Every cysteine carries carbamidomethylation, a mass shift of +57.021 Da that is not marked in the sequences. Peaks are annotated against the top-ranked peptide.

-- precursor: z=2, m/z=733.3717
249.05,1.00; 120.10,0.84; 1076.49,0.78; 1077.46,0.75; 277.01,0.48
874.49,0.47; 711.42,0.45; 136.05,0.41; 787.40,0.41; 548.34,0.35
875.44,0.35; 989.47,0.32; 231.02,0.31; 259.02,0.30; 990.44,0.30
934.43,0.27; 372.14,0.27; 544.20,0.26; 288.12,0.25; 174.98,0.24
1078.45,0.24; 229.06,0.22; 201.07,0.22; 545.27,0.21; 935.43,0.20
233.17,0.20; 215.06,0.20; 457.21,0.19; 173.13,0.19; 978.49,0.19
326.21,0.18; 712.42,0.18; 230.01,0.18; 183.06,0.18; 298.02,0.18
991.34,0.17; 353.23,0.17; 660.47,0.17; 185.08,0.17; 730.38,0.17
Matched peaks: 174.98 [y(1)]; 288.12 [y(2)]; 548.34 [y(4)]; 711.42 [y(5)]; 874.49 [y(6)]; 989.47 [y(7)]; 1076.49 [y(8)]; 277.01 [b(2)]; 259.02 [b(2)-H2O]; 372.14 [b(3)-H2O]; 249.05 [a(2)]; 120.10 [immonium F]; 136.05 [immonium Y]; 712.42 [y(5) isotope]
Matches:
1) EFLSDYYFILR (confidence 99%)
Molecular formula: C72H100N14O19
Theoretical neutral mass: 1464.7289 Da
Mass error: -0.0 ppm
Share of listed intensity explained: 50%
Backbone bonds with an ion: 8 of 10
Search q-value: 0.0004
Species: Saccharomyces cerevisiae
Measured neutral mass: 1464.729 Da

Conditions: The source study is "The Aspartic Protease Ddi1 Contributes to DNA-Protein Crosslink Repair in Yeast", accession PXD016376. The sample comes from Saccharomyces cerevisiae. The study asks whether the conserved aspartic protease Ddi1 helps repair DNA-protein crosslinks in budding yeast. Chromatin from yeast lacking WSS1 and DDI1, complemented with either wild-type DDI1 or the protease-dead ddi1-D220A and treated with hydroxyurea, was compared by SILAC proteomics. Chromatin pellets in 8 M urea, reduced/alkylated, Benzonase plus LysC then trypsin digestion, C18 desalting; 50 cm C18 nano-LC (nLC1000) on Orbitrap Fusion, HCD/EThcD fragmentation, ion-trap MS/MS, SILAC quantification. Recorded for this sample: material: chromatin fraction. Proteins were cut into peptides with trypsin. MS/MS on Orbitrap Fusion, fragmentation by HCD. Fragments were measured at unit resolution, so match them within 0.5 m/z.